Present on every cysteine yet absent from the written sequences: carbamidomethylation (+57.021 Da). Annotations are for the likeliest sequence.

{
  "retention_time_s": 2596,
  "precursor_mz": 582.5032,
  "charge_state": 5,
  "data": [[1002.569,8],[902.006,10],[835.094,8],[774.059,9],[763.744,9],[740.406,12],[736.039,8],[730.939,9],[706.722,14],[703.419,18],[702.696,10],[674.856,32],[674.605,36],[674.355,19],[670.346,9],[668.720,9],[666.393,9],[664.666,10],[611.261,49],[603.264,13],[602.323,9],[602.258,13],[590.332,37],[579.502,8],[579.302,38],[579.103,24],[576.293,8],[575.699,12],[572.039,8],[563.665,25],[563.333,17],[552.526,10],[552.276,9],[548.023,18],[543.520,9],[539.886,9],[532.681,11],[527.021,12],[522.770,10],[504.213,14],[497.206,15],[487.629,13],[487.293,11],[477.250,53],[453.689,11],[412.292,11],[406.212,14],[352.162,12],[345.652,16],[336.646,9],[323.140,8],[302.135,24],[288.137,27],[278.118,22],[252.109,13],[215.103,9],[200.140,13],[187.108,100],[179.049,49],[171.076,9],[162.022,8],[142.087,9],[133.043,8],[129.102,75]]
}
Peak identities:
179.05 → y1
278.12 → y2
406.21 → y3
477.25 → y4
590.33 → y5
703.42 → y6
666.39 → y11²⁺
487.29 → y12³⁺
563.33 → y14³⁺
902.01 → y15²⁺
706.72 → y18³⁺
740.41 → y19³⁺
215.10 → b2
352.16 → b3
603.26 → b5
302.14 → b5²⁺
345.65 → b6²⁺
453.69 → b8²⁺
497.21 → b9²⁺
611.26 → b11²⁺
835.09 → b22³⁺
336.65 → b6-H2O²⁺
602.26 → b11-H2O²⁺
187.11 → a2
579.10 → prec-NH3⁵⁺
200.14 → AK internal
252.11 → HN internal
412.29 → IAKV internal
133.04 → imm(C(cam))
487.63 → y12³⁺ 13C
563.67 → y14³⁺ 13C
579.30 → prec-NH3⁵⁺ 13C
579.50 → prec-NH3⁵⁺ 13C2
Top hit: DVHNHSTDSIDVEKKKKEDIIAKVC
ID confidence: very strong
Not ruled out: none in contention
Theoretical neutral mass: 2907.4760 Da; Precursor mass error: +1.2 ppm; Share of listed intensity explained: 61%; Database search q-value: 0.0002; Precursor neutral mass: 2907.480 Da; Residues whose order the peaks leave open: D1-V2, N4-H5, V12-E13, K15-D19

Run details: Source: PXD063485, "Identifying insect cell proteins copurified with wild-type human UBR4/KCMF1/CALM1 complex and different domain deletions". Sample from Trichoplusia ni. Sample conditions: strain: High Five cells; material: purified recombinant human UBR4/KCMF1/CALM1 complex with copurified insect proteins; extract: HisTrap affinity and size-exclusion purification. enzyme=Asp-N. How were the spectra acquired? On Orbitrap Exploris 480, using HCD.